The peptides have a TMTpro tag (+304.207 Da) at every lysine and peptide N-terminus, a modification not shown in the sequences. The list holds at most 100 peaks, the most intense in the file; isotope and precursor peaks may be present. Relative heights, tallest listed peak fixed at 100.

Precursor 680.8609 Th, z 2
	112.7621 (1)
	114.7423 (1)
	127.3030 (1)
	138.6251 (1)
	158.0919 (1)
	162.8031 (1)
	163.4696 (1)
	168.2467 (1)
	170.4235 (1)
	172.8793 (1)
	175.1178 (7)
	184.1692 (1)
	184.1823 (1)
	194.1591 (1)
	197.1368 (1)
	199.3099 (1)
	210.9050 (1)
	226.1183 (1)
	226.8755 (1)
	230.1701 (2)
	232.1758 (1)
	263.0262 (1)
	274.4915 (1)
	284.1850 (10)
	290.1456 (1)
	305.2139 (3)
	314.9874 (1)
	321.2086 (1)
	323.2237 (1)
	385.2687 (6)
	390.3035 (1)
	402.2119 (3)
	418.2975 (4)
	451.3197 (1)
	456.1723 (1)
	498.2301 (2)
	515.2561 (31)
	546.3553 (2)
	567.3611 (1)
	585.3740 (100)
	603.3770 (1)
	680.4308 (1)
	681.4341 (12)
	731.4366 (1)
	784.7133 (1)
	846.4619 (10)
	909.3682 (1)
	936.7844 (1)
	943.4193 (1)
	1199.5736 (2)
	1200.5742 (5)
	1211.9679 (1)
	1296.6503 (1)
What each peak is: 158.0919 -> y1-17 | 175.1178 -> y1 | 226.1183 -> internal PQ | 290.1456 -> y2 | 305.2139 -> whole tag | 390.3035 -> a1 | 418.2975 -> b1 | 456.1723 -> internal DPQD | 498.2301 -> y4-17 | 515.2561 -> y4 | 546.3553 -> b2 | 603.3770 -> b3 | 731.4366 -> b4 | 846.4619 -> b5 | 943.4193 -> y8
Shortlist:
1) IQGQDPQDR, probability 98%
Molecular formula: C50[13C]7H94N16[15N]2O20
Theoretical neutral mass: 1359.7067 Da
Precursor mass error: +0.4 ppm
Cleavages seen: 7 of 8
Organism: Mus musculus

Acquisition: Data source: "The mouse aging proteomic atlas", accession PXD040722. This one is from Mus musculus. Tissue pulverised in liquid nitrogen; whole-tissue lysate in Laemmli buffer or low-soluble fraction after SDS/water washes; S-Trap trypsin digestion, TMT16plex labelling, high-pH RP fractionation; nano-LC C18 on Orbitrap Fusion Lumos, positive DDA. Experimental condition: strain: C57BL/6J; genotype: wild type; mixed in run: ages 6, 15, 24 and 30 months. The protease used was trypsin. Instrument = Orbitrap Fusion Lumos.